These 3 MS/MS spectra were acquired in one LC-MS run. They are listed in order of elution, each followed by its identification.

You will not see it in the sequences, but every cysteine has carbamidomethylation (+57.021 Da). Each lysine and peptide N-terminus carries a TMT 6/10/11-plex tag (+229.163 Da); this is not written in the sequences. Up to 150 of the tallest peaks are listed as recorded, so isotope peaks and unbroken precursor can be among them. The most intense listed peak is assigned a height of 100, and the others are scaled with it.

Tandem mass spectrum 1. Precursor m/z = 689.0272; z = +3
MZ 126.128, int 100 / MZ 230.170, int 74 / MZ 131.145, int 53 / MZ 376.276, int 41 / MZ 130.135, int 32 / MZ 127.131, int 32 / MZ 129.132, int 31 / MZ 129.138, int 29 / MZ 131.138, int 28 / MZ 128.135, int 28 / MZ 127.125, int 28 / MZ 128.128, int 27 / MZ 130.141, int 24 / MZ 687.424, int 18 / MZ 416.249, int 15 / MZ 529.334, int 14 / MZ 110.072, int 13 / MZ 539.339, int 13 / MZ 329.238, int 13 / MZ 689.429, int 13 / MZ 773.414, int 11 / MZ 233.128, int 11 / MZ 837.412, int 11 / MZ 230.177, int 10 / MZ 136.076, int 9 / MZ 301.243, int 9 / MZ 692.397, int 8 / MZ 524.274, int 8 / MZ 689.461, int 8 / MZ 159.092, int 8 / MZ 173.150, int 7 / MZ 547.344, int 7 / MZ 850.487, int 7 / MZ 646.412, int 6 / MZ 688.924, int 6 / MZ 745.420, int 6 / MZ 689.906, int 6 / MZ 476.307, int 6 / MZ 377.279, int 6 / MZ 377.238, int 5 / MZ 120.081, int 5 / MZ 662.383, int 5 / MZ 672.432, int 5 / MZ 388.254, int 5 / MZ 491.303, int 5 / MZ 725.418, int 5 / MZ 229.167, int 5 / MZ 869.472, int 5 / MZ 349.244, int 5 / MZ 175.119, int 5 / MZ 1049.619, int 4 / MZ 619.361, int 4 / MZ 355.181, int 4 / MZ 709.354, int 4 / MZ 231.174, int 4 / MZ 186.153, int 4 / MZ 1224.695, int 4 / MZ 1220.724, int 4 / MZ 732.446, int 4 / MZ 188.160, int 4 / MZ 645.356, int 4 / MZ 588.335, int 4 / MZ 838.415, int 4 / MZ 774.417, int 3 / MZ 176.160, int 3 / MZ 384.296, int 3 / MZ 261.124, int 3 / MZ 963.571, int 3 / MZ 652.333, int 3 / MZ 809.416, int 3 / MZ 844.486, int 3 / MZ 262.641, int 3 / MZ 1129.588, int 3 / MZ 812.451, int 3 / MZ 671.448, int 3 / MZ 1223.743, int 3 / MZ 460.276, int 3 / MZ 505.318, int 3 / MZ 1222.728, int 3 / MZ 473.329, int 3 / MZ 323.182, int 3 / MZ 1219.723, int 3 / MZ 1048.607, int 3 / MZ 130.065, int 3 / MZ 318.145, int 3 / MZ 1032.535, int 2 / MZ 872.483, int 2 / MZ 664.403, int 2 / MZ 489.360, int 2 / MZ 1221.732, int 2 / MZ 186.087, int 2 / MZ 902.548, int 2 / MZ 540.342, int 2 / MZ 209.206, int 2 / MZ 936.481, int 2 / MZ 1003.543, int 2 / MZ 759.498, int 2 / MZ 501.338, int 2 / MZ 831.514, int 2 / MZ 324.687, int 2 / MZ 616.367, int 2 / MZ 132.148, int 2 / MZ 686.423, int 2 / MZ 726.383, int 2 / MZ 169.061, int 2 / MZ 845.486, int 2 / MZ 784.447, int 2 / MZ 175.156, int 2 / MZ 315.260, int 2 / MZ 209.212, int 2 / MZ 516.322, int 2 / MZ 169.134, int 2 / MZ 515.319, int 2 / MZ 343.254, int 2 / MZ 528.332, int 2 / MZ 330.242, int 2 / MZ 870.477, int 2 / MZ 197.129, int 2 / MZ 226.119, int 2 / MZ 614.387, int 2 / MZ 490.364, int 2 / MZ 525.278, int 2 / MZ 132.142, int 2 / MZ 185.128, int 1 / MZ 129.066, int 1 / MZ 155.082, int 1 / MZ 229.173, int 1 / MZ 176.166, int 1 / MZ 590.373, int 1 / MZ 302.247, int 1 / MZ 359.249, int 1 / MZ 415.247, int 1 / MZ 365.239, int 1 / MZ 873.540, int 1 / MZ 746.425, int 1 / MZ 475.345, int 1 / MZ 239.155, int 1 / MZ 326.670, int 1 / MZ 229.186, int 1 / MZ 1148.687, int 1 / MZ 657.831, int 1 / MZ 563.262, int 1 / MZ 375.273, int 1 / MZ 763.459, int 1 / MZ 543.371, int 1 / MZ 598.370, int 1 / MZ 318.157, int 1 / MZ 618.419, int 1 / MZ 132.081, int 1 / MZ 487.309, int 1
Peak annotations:
126.128: reporter
230.170: tag ion
131.145: reporter
376.276: y1
130.135: reporter
127.131: reporter
129.132: reporter
129.138: reporter
131.138: reporter
128.135: reporter
127.125: reporter
128.128: reporter
130.141: reporter
539.339: y2
773.414: b5-CH4SO
837.412: b5
136.076: immonium Y
524.274: b2
159.092: immonium W
377.279: y1 isotope
377.238: b1
120.081: immonium F
725.418: y3
869.472: y5
349.244: a1
709.354: b4
231.174: tag ion isotope
645.356: b4-CH4SO
588.335: b3-CH4SO
838.415: b5 isotope
774.417: b5-CH4SO isotope
652.333: b3
809.416: a5
1129.588: y7
812.451: y4
460.276: b2-CH4SO
318.145: internal PYG
1032.535: y6
872.483: b6-CH4SO
540.342: y2 isotope
936.481: b6
132.148: reporter isotope
870.477: y5 isotope
525.278: b2 isotope
132.142: reporter isotope
359.249: y1-NH3
Likeliest peptide: FM[Oxidation]QGQVPYGSWYK (99%)
Probable second peptide in the scan: WLYPVDK, charge 2, m/z 689.91; its peaks: y2 491.303, b2 529.334, y3 590.373, y4 687.424, b3 692.397, y5 850.487, y6 963.571, b6 1003.543

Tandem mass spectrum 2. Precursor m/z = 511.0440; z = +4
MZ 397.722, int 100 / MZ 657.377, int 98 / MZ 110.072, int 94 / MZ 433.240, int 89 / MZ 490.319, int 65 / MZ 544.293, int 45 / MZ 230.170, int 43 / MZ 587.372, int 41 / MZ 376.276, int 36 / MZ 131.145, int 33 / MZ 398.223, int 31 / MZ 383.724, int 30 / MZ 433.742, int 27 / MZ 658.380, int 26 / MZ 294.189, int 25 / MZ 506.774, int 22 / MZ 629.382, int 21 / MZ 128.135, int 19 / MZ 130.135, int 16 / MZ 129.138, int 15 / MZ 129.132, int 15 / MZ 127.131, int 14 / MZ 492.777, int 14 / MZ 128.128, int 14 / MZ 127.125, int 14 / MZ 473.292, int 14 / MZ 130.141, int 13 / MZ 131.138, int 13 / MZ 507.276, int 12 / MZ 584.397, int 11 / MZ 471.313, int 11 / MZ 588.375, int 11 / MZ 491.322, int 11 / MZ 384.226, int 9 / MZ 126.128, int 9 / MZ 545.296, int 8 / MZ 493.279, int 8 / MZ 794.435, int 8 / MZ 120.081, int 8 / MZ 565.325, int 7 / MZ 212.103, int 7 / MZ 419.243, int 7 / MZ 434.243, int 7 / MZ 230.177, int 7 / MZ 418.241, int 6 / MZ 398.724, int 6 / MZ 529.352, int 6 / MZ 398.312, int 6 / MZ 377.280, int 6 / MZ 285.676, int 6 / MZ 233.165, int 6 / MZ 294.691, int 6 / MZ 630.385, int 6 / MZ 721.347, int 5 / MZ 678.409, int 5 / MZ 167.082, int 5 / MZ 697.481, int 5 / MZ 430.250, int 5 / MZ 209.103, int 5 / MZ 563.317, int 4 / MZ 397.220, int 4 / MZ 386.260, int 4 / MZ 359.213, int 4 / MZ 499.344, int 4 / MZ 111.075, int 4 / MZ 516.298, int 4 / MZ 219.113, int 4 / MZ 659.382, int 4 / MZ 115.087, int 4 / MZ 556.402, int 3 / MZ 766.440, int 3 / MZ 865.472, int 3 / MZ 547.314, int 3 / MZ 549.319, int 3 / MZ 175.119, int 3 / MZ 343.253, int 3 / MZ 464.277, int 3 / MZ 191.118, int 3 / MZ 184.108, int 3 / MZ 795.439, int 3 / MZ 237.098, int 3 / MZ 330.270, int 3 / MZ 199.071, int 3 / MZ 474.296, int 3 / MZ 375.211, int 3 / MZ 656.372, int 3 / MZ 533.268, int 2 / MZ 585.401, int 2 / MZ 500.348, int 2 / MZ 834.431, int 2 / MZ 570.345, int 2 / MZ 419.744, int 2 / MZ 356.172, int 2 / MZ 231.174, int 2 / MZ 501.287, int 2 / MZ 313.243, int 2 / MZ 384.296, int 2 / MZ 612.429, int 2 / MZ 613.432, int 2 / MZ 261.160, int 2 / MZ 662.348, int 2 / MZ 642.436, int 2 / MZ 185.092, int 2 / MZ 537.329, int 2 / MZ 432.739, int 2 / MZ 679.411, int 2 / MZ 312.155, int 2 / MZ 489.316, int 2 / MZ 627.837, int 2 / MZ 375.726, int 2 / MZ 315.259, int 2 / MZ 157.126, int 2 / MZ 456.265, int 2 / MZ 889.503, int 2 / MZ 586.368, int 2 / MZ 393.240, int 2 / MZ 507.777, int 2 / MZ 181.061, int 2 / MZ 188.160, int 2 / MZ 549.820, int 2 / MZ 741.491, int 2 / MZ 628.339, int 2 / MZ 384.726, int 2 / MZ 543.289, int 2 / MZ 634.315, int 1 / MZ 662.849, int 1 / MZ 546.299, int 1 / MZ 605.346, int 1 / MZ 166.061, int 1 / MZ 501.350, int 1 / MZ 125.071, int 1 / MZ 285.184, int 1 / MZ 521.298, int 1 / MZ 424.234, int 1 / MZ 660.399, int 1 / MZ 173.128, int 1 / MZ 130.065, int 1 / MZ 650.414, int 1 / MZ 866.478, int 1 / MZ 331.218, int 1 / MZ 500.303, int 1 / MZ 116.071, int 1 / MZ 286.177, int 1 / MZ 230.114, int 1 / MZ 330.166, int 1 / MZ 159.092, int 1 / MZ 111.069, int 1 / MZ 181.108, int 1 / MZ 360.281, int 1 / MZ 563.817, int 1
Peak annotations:
397.722: b5 2+
657.377: b4
110.072: immonium H
433.240: b6 2+
490.319: y2
544.293: b3
230.170: tag ion
587.372: y3
376.276: y1
131.145: reporter
398.223: b5 2+ isotope
433.742: b6 2+ isotope
658.380: b4 isotope
294.189: y3 2+
506.774: b7 2+
629.382: a4
128.135: reporter
130.135: reporter
129.138: reporter
129.132: reporter
127.131: reporter
128.128: reporter
127.125: reporter
473.292: y2-NH3
130.141: reporter
131.138: reporter
507.276: b7 2+ isotope
588.375: y3 isotope
491.322: y2 isotope
126.128: reporter
545.296: b3 isotope
794.435: b5
120.081: immonium F
212.103: internal PN
434.243: b6 2+ 2nd isotope
398.724: b5 2+ 2nd isotope
377.280: y1 isotope
285.676: y3-NH3 2+
233.165: internal FI-CO
294.691: y3 2+ isotope
630.385: a4 isotope
430.250: b2
209.103: internal HA
563.317: b8 2+
359.213: b1
111.075: immonium H isotope
516.298: a3
219.113: internal AF
659.382: b4 2nd isotope
766.440: a5
865.472: b6
191.118: internal AF-CO
184.108: internal PN-CO
795.439: b5 isotope
474.296: y2-NH3 isotope
570.345: y3-NH3
356.172: internal HAF
231.174: tag ion isotope
261.160: internal FI
662.348: b10-H2O 2+
312.155: internal IES-H2O
627.837: b9 2+
507.777: b7 2+ 2nd isotope
628.339: b9 2+ isotope
662.849: b10-H2O 2+ isotope
546.299: b3 2nd isotope
424.234: b6-H2O 2+
866.478: b6 isotope
331.218: a1
286.177: y3-NH3 2+ isotope
330.166: internal IES
181.108: internal HA-CO
563.817: b8 2+ isotope
Likeliest peptide: EANIHAFIESLPNK (99%)

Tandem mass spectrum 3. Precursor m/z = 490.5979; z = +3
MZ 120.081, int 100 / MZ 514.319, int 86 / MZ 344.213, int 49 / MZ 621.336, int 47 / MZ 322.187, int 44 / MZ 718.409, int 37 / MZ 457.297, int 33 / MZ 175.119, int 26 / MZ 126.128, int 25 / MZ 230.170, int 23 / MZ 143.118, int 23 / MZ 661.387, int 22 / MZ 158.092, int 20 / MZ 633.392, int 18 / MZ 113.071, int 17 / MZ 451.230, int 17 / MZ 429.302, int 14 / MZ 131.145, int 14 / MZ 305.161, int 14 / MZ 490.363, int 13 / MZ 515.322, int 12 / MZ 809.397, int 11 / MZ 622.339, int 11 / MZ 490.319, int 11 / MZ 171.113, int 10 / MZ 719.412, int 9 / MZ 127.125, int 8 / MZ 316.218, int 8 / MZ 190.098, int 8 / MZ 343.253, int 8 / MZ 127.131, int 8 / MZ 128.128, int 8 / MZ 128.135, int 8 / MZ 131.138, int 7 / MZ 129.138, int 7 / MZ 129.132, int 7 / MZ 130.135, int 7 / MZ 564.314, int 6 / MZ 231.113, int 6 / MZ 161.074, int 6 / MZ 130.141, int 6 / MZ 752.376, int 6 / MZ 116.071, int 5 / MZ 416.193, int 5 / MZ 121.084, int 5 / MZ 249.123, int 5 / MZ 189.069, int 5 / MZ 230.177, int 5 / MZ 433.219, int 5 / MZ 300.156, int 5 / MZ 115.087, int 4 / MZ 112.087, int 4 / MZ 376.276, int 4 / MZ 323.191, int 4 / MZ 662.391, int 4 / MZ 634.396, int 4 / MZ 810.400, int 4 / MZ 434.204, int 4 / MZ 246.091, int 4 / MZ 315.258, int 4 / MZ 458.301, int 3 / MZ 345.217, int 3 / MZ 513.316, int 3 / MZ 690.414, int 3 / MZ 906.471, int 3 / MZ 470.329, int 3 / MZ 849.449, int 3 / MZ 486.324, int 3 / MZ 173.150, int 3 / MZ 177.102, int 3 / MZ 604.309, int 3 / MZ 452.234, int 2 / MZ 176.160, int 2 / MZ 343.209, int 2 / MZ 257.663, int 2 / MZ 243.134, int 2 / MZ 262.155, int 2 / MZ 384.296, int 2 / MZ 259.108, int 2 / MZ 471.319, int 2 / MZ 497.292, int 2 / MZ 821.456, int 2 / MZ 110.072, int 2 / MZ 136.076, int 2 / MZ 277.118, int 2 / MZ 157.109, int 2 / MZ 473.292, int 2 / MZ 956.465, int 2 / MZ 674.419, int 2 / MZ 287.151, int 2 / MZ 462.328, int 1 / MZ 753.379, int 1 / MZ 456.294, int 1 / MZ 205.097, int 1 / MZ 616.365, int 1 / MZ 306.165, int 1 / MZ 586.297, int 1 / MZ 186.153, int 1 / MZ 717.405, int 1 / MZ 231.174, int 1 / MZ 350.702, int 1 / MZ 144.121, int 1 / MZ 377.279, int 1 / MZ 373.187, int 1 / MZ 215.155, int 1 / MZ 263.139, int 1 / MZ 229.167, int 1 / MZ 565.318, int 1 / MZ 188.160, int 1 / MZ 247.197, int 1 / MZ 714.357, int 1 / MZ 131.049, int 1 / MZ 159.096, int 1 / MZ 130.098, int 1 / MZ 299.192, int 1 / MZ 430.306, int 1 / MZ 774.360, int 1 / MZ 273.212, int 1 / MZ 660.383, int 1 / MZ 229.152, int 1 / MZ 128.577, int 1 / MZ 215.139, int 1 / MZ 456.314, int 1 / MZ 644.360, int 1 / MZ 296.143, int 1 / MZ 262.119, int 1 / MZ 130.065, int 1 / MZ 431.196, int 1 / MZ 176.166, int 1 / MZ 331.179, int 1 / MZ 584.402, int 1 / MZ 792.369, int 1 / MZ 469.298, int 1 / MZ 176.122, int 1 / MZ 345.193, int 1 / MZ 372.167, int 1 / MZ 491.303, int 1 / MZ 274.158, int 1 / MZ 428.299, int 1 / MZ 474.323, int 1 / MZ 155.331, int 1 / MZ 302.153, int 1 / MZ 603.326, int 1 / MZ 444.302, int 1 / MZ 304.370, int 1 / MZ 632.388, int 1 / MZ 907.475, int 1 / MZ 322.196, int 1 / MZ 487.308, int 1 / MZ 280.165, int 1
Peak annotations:
120.081: immonium F
514.319: b3
344.213: b1
621.336: y5
322.187: y2
718.409: b5
457.297: b2
175.119: y1
126.128: reporter
230.170: tag ion
143.118: internal LG-CO
661.387: b4
158.092: y1-NH3
633.392: a4
451.230: y3
429.302: a2
131.145: reporter
305.161: y2-NH3
515.322: b3 isotope
809.397: y7
622.339: y5 isotope
171.113: internal LG
719.412: b5 isotope
127.125: reporter
316.218: a1
127.131: reporter
128.128: reporter
128.135: reporter
131.138: reporter
129.138: reporter
129.132: reporter
130.135: reporter
564.314: y4
161.074: internal GM-CO
130.141: reporter
752.376: y6
121.084: immonium F isotope
249.123: internal EF-CO
189.069: internal GM
433.219: y3-H2O
300.156: internal GIE
112.087: immonium R-NH3
323.191: y2 isotope
662.391: b4 isotope
634.396: a4 isotope
810.400: y7 isotope
434.204: y3-NH3
246.091: internal GMG
458.301: b2 isotope
345.217: b1 isotope
690.414: a5
906.471: b7
849.449: b6
486.324: a3
177.102: internal GF-CO
604.309: y5-NH3
452.234: y3 isotope
243.134: internal IE
259.108: internal EF-H2O
497.292: b3-NH3
821.456: a6
277.118: internal EF
157.109: y1-H2O
956.465: y8
753.379: y6 isotope
205.097: internal GF
306.165: y2-NH3 isotope
231.174: tag ion isotope
144.121: internal LG-CO isotope
565.318: y4 isotope
159.096: y1-NH3 isotope
430.306: a2 isotope
215.139: internal IE-CO
644.360: b4-NH3
262.119: internal GFG
431.196: internal MGIE
792.369: y7-NH3
176.122: y1 isotope
302.153: internal MGI
603.326: y5-H2O
907.475: b7 isotope
Likeliest peptide: NLGFGMGIEFR (99%)

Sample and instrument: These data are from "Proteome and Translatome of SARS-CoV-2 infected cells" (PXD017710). The sample is from Homo sapiens. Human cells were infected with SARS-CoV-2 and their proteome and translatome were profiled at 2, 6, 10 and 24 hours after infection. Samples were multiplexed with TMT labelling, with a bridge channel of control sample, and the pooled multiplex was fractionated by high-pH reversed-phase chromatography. Conditions of this sample: run type: fraction series; material: cells; fraction: 7. The protease here was trypsin. Peptides were fragmented with HCD and the spectra were recorded on Q Exactive HF.